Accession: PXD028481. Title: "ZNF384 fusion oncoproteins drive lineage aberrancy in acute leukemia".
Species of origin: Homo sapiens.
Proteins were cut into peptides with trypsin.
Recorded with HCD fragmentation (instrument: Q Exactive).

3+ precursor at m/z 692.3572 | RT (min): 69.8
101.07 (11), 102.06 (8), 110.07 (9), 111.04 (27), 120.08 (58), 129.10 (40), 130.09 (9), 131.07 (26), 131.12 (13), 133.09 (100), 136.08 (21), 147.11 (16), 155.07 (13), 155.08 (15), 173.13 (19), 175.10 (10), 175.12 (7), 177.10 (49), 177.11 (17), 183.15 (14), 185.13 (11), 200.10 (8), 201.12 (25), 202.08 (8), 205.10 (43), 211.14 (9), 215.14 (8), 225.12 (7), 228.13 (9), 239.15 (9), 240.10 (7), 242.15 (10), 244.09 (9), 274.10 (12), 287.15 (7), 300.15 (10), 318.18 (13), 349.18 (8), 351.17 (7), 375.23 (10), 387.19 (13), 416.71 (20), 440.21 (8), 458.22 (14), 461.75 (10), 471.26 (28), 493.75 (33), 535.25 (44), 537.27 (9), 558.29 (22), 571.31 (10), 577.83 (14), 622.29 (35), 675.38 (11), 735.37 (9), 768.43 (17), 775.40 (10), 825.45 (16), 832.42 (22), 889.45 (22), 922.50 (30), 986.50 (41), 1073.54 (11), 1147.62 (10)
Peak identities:
102.06  immonium E
120.08  immonium F
129.10  y1-H2O+
130.09  y1-NH3+
147.11  y1+
177.10  a2+
205.10  b2+
274.10  int(SGE)
300.15  int(GEL)
318.18  b3+
351.17  y3+
387.19  int(LSGE)
416.71  y8++
461.75  y10-CH4SO++
471.26  y5-CH4SO+
493.75  y10++
535.25  y5+
537.27  y11++
558.29  y6-CH4SO+
622.29  y6+
735.37  y7+
768.43  y8-CH4SO+
775.40  b8+
825.45  y9-CH4SO+
832.42  y8+
889.45  y9+
922.50  y10-CH4SO+
986.50  y10+
1073.54  y11+
Ranking:
#1 GFLSGELALNSPGPLSPSGM[Oxidation]K [0.99]
Calculated monoisotopic mass: 2074.0405 Da | Mass error: +4.5 ppm | Intensity explained: 56% | Bond coverage: 12 of 20 | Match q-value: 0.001 | Taxon: Homo sapiens | Neutral mass: 2074.050 Da | Peptide ends: one end was not made by the enzyme